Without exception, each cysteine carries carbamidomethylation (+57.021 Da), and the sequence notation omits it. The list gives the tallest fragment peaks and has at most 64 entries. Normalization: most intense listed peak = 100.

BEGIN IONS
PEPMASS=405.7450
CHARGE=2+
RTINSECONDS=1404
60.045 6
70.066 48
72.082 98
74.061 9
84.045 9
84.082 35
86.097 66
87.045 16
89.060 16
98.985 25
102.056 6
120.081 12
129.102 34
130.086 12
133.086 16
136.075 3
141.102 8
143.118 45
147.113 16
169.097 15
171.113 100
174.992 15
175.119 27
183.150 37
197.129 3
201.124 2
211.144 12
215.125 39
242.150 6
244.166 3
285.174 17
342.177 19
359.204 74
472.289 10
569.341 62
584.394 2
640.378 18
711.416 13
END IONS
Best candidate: VAAPIPSR, probability 99%
Calculated monoisotopic mass: 809.4759 Da
Taxon: Leishmania mexicana
Observed mass: 809.475 Da
Order not fixed by the main ion series: P6-S7
Fragment assignments: [(60.05, "immonium S"), (70.07, "immonium P"), (72.08, "immonium V"), (86.10, "immonium L/I"), (141.10, "int AP-CO"), (143.12, "a2"), (169.10, "int AP"), (171.11, "b2"), (175.12, "y1"), (183.15, "int PI-CO"), (211.14, "int PI"), (242.15, "b3"), (285.17, "y5^2"), (342.18, "y3-NH3"), (359.20, "y3"), (472.29, "y4"), (569.34, "y5"), (640.38, "y6"), (711.42, "y7")]

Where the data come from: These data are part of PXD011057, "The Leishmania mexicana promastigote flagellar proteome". The sample was obtained from Leishmania mexicana MHOM/GT/2001/U1103. Sample conditions: run type: fraction series; time: promastigote stage; material: deflagellated cell bodies; extract: detergent-soluble (1% octylglucoside supernatant); fraction: gel slice 3. Protease used: trypsin. Data were collected on Q Exactive.